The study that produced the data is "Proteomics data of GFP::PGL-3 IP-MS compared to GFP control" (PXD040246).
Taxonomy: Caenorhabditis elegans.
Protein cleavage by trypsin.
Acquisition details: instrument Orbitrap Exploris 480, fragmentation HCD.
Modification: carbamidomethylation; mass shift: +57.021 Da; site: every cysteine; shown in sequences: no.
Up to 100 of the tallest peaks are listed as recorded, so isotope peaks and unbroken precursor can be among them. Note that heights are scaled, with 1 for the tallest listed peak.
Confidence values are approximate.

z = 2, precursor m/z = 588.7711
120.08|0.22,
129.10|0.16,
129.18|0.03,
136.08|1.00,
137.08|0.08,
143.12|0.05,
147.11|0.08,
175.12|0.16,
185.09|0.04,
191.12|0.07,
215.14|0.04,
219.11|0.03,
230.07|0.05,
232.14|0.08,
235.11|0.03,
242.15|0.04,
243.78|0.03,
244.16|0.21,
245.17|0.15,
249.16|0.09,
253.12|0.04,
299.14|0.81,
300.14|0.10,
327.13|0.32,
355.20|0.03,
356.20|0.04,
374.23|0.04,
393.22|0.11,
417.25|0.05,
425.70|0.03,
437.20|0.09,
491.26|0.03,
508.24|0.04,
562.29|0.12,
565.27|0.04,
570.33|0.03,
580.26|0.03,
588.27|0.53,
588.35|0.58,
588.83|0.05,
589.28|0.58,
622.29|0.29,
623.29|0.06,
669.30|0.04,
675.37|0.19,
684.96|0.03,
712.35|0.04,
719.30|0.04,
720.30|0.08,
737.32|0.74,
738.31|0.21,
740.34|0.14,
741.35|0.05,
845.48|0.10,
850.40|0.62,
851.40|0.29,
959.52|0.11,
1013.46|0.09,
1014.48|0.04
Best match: YYLN[Deamidated]GGDAFR
Estimated probability: 99%
Other possibilities: none
PTMs: deamidation on N4
Elemental formula: C54H73N13O17
Bonds covered: 7 of 9
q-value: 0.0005
Annotated peaks:
- imm(F), 120.08
- imm(Y), 136.08
- imm(Y)+i, 137.08
- y(1), 175.12
- int AF-CO, 191.12
- int AF, 219.11
- int N[Deamidated]GG, 230.07
- a(2), 299.14
- a(2)+i, 300.14
- b(2), 327.13
- y(3), 393.22
- y(8)^2, 425.70
- y(5), 565.27
- y(6), 622.29
- y(6)+i, 623.29
- y(7), 737.32
- y(7)+i, 738.31
- y(8), 850.40
- y(8)+i, 851.40
- y(9), 1013.46